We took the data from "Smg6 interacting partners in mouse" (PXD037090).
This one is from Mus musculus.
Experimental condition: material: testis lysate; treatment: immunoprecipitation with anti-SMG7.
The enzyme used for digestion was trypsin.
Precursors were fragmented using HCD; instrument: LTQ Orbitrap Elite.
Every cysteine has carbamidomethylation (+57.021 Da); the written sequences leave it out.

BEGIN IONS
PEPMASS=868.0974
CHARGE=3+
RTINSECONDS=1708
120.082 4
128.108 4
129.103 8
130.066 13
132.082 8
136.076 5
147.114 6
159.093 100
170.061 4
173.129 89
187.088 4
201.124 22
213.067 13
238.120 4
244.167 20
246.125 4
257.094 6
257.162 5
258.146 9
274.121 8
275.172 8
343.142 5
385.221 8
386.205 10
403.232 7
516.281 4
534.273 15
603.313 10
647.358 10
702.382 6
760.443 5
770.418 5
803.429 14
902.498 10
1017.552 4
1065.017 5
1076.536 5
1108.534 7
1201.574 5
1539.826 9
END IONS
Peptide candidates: {"SIWSSSM(+15.99)MHPGPSALEQLLMQQK": 0.50, "SIWSSSMM(+15.99)HPGPSALEQLLMQQK": 0.40}
Protein's organism: Mus musculus | Precursor neutral mass: 2601.270 Da
Peak assignments (top candidate): 147.114 [y1]; 275.172 [y2]; 403.232 [y3]; 534.273 [y4]; 647.358 [y5]; 760.443 [y6]; 1017.552 [y8]; 1539.826 [y14]; 770.418 [y14(2+)]; 1065.017 [y19(2+)]; 1108.534 [y20(2+)]; 1201.574 [y21(2+)]; 201.124 [b2]; 129.103 [y1-H2O]; 257.162 [y2-H2O]; 258.146 [y2-NH3]; 385.221 [y3-H2O]; 386.205 [y3-NH3]; 1076.536 [y20-CH4SO(2+)]; 173.129 [a2]; 246.125 [int(WS-CO)]; 274.121 [int(WS)]; 159.093 [imm W]